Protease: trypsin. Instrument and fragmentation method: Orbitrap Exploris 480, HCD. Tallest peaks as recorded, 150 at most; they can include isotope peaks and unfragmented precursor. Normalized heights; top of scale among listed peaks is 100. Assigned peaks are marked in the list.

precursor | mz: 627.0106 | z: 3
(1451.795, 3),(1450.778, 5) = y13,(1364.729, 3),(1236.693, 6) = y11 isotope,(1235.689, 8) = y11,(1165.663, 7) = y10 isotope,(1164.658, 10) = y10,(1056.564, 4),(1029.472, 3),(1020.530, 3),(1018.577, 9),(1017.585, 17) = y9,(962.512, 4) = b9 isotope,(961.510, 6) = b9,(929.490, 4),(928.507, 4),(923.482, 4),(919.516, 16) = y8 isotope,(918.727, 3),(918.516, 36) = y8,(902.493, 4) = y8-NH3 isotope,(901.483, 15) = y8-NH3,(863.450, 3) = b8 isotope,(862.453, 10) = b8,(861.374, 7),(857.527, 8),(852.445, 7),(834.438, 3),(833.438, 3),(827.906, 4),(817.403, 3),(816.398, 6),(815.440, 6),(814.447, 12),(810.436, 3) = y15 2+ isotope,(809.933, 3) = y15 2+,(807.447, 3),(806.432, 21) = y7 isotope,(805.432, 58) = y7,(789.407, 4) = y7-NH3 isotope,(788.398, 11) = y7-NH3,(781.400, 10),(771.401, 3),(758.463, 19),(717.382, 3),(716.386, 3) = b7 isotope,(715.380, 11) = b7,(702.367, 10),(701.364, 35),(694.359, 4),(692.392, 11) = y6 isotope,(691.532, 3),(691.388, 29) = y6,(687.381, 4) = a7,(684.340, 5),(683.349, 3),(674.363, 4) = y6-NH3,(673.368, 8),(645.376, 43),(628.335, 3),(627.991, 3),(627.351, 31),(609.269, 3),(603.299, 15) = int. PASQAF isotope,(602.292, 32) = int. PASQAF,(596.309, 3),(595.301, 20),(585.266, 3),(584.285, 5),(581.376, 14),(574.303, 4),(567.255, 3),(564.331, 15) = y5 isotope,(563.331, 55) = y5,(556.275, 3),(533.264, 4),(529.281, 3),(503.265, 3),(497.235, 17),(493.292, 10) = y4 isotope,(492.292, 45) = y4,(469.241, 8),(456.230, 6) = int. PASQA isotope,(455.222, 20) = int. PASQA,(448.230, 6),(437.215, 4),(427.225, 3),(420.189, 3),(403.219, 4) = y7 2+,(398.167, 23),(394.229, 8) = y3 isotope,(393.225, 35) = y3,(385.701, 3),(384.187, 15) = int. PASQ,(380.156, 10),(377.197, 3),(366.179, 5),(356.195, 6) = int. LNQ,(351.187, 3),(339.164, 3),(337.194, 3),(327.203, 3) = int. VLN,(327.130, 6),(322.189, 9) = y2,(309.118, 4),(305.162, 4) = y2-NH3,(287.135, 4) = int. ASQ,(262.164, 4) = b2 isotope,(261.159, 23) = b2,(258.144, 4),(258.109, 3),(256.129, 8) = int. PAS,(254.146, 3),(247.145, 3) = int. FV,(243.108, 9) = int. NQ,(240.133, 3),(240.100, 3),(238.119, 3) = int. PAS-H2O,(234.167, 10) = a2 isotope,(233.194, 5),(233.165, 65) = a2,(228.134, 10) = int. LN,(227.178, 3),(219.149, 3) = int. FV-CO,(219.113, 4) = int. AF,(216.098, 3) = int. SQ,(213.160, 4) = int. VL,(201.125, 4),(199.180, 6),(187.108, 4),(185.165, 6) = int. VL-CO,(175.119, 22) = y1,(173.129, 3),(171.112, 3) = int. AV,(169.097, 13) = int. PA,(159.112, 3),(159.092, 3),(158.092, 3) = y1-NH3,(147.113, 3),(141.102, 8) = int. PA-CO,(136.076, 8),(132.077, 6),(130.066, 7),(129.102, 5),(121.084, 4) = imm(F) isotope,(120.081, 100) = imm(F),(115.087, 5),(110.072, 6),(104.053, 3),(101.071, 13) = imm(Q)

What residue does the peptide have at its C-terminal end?
Arginine (R)

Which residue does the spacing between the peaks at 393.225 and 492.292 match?
The two peaks differ by 99.067; this matches valine (V), residue mass 99.068.

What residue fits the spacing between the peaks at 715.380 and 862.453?
A residue mass of 147.068, that of phenylalanine (F), matches the observed gap of 147.073.

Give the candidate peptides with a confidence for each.
FLPASQAFVLNQAVAFR
Reliability: 99%

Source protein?
Glycosyl transferase (pssS, Q1MD46, Rhizobium johnstonii), residues 11 to 27; the same sequence is also encoded elsewhere (other genes: 10).